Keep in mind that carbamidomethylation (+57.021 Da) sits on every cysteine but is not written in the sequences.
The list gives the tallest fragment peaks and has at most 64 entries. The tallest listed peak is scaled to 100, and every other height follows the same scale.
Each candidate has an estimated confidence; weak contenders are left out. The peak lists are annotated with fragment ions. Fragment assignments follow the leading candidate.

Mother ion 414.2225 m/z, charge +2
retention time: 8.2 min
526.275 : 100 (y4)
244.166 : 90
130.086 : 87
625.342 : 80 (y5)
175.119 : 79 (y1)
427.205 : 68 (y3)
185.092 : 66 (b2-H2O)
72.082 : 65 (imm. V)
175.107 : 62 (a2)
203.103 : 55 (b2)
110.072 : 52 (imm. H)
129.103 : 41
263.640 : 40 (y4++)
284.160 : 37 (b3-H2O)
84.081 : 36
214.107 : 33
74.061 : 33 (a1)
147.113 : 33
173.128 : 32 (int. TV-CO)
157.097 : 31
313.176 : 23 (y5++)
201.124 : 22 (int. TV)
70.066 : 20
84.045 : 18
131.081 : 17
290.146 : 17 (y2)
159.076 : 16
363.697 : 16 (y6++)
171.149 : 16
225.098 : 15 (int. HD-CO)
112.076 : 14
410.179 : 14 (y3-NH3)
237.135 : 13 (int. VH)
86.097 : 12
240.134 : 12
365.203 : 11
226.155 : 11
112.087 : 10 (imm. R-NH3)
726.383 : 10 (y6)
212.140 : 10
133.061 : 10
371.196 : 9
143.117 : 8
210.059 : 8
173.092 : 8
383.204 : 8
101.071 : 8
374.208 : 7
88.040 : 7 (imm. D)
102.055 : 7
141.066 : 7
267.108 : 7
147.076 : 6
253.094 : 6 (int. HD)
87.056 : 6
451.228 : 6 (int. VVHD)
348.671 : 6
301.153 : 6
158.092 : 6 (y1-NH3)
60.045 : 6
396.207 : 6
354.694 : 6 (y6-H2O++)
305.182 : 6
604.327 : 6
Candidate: TTVVHDR
Match probability: 99%
Modifications: none
Molecular formula: C34H58N12O12
Monoisotopic mass: 826.4297 Da
Mass error: +0.9 ppm
Explained intensity: 59%
Bond coverage: 6 of 6
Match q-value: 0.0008
Source protein: Low-density lipoprotein receptor-related protein (lrp-1, Q04833)
Position in protein: 4411-4417
Neutral mass: 826.430 Da

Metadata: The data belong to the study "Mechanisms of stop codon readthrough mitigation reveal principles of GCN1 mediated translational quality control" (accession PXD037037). The study covers Caenorhabditis elegans and Homo sapiens. The protein sample was treated with trypsin for digestion. The instrument was Q Exactive HF, and the fragmentation method was HCD.